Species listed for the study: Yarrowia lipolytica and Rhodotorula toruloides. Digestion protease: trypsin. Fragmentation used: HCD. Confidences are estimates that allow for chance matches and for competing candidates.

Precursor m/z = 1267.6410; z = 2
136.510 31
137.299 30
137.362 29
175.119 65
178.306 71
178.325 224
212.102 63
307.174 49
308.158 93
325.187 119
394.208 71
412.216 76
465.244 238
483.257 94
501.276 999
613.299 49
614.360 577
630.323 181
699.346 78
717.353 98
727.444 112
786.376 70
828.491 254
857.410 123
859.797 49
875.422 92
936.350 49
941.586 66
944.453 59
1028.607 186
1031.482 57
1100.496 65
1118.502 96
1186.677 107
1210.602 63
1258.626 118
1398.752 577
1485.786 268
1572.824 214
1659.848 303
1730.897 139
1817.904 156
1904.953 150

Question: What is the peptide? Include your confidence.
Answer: {"NPLSAFSSASSSPDSASLTILPTQR": 0.99}

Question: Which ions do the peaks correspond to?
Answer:
175.119  y1
501.276  y4
614.360  y5
727.444  y6
828.491  y7
1028.607  y9
1186.677  y11
1398.752  y13
1485.786  y14
1572.824  y15
1659.848  y16
1730.897  y17
1817.904  y18
1904.953  y19
1210.602  y24^2
212.102  b2
325.187  b3
412.216  b4
483.257  b5
630.323  b6
717.353  b7
875.422  b9
307.174  b3-18
308.158  b3-17
394.208  b4-18
465.244  b5-18
613.299  b6-17
699.346  b7-18
786.376  b8-18
857.410  b9-18
944.453  b10-18
1031.482  b11-18
1118.502  b12-18
1258.626  precursor-18^2

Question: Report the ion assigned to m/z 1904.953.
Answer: The peak at m/z 1904.953 comes from y19, that is, the last 19 residues (SSASSSPDSASLTILPTQR), charge 1+.

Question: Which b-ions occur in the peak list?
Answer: b2, b3, b4, b5, b6, b7 and b9.